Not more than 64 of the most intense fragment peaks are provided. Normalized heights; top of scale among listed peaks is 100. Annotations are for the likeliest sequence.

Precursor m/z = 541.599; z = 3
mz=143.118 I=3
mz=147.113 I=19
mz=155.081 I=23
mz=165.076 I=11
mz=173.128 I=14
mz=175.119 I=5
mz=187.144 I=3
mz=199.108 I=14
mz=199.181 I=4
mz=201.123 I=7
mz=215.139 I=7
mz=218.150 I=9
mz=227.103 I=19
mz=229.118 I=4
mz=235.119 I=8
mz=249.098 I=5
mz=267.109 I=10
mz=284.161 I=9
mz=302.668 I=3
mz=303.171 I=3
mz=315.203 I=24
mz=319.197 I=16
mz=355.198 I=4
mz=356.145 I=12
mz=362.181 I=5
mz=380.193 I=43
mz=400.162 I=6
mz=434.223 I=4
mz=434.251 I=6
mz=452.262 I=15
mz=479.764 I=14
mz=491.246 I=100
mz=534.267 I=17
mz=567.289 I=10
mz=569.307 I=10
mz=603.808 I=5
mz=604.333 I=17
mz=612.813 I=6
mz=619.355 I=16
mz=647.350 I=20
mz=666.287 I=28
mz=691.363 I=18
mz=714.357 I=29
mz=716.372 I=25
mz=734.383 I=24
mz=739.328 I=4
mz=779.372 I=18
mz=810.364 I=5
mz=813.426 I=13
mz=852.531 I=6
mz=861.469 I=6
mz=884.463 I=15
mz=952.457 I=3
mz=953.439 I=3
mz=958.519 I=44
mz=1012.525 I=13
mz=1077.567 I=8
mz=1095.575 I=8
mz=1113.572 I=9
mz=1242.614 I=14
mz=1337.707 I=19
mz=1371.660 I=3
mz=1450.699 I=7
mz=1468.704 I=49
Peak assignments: 147.113 -> y1 | 218.150 -> y2 | 315.203 -> y3 | 452.262 -> y4 | 567.289 -> y5 | 714.357 -> y6 | 813.426 -> y7 | 884.463 -> y8 | 1012.525 -> y10 | 1113.572 -> y11 | 1242.614 -> y12 | 1371.660 -> y13 | 1468.704 -> y14 | 155.081 -> b2 | 739.328 -> b8 | 810.364 -> b9 | 201.123 -> y2-17 | 434.251 -> y4-18 | 434.223 -> y8-17^2+ | 1450.699 -> y14-18 | 356.145 -> int PEE | 400.162 -> int FDH
Peptide: GPPEETGAAVFDHPAK (high)
Mods: none; Chemical formula: C72H107N19O24; Theoretical neutral mass: 1621.7736 Da; Cleavages seen: 13 of 15; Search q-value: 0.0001; From protein: Cyclin-T1 (Ccnt1, Q9QWV9); Location: 574-589; Protein's organism: Mus musculus; Neutral mass: 1621.775 Da; Residues whose order the peaks leave open: G1-P2, G7-A8

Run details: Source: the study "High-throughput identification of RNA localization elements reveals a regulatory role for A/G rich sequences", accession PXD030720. The sample comes from Mus musculus. Sample details: material: RNA pull-down eluate from differentiated neuronal cell lysate; extract: desthiobiotinylated RNA affinity purification. Proteolysis: trypsin. The instrument used was Q Exactive HF. Fragment m/z values are singly charged equivalents where a charge could be assigned, and as recorded otherwise.